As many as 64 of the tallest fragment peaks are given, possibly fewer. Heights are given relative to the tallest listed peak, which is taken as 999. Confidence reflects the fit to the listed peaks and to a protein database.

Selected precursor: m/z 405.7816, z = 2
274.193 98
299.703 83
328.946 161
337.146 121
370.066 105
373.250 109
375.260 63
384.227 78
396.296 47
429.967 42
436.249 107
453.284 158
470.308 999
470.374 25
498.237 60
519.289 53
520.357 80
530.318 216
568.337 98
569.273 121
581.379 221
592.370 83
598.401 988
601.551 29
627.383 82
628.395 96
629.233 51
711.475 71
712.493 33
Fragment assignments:
y2: 274.193
y3: 373.250
y4: 470.308
y5: 598.401
y5²⁺: 299.703
y6: 711.475
y4-NH3: 453.284
y5-NH3: 581.379
b5-NH3: 520.357
Call: VIKPVVR, very strong, 99%
Formula: C38H71N11O8 | Error: -0.1 ppm | Share of listed intensity explained: 63% | Cleavages seen: 5 of 6 | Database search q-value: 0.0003 | Protein's organism: Caulobacter vibrioides | Neutral mass: 809.549 Da | Residues whose order the peaks leave open: V6-R7

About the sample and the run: Source organism: Caulobacter vibrioides NA1000. The sample: strain: NA1000; material: whole cells. For digestion, trypsin was used. MS instrument: timsTOF Pro.